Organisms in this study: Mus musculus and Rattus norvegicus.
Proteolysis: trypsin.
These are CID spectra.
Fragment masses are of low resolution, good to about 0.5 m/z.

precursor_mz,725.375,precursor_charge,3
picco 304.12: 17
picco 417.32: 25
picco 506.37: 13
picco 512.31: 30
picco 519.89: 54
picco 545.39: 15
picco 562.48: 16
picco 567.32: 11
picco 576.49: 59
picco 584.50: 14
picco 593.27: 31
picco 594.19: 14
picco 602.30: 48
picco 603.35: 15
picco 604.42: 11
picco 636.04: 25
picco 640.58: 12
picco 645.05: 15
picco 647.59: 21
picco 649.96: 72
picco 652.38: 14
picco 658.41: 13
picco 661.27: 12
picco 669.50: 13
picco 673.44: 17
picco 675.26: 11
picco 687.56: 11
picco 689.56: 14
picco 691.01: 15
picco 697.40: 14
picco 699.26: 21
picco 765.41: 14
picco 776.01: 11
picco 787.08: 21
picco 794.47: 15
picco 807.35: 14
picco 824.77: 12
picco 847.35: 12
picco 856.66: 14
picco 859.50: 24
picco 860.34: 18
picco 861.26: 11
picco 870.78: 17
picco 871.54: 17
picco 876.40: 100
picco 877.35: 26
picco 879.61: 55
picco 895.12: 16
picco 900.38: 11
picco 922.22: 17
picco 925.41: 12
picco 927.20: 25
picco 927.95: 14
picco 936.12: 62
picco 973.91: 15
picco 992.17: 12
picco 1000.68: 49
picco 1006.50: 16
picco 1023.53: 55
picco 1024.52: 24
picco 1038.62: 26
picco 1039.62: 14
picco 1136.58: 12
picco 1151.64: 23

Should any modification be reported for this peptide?
Yes, specifically carbamidomethylation on C13.

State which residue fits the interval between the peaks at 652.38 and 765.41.
Observed 113.03, residue mass 113.08, matched to leucine or isoleucine (L/I).

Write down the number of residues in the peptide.
Number of residues: 19.

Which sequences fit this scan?
GRLPDLISDALFC(cam)NGQIER - very high, 99%

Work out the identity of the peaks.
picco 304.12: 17 y2
picco 417.32: 25 y3
picco 506.37: 13 ?
picco 512.31: 30 y8^2
picco 519.89: 54 b10^2
picco 545.39: 15 y4
picco 562.48: 16 ?
picco 567.32: 11 ?
picco 576.49: 59 b11^2
picco 584.50: 14 ?
picco 593.27: 31 ?
picco 594.19: 14 ?
picco 602.30: 48 y5
picco 603.35: 15 y5+i
picco 604.42: 11 ?
picco 636.04: 25 ?
picco 640.58: 12 ?
picco 645.05: 15 ?
picco 647.59: 21 ?
picco 649.96: 72 b12^2
picco 652.38: 14 b6
picco 658.41: 13 ?
picco 661.27: 12 ?
picco 669.50: 13 ?
picco 673.44: 17 ?
picco 675.26: 11 ?
picco 687.56: 11 ?
picco 689.56: 14 ?
picco 691.01: 15 ?
picco 697.40: 14 ?
picco 699.26: 21 ?
picco 765.41: 14 b7
picco 776.01: 11 ?
picco 787.08: 21 b14^2
picco 794.47: 15 ?
picco 807.35: 14 ?
picco 824.77: 12 ?
picco 847.35: 12 ?
picco 856.66: 14 ?
picco 859.50: 24 ?
picco 860.34: 18 ?
picco 861.26: 11 ?
picco 870.78: 17 ?
picco 871.54: 17 ?
picco 876.40: 100 y7
picco 877.35: 26 y7+i
picco 879.61: 55 b16^2
picco 895.12: 16 ?
picco 900.38: 11 ?
picco 922.22: 17 ?
picco 925.41: 12 ?
picco 927.20: 25 b17-H2O^2
picco 927.95: 14 ?
picco 936.12: 62 b17^2
picco 973.91: 15 ?
picco 992.17: 12 ?
picco 1000.68: 49 b18^2
picco 1006.50: 16 y8-NH3
picco 1023.53: 55 y8
picco 1024.52: 24 y8+i
picco 1038.62: 26 b10
picco 1039.62: 14 b10+i
picco 1136.58: 12 y9
picco 1151.64: 23 b11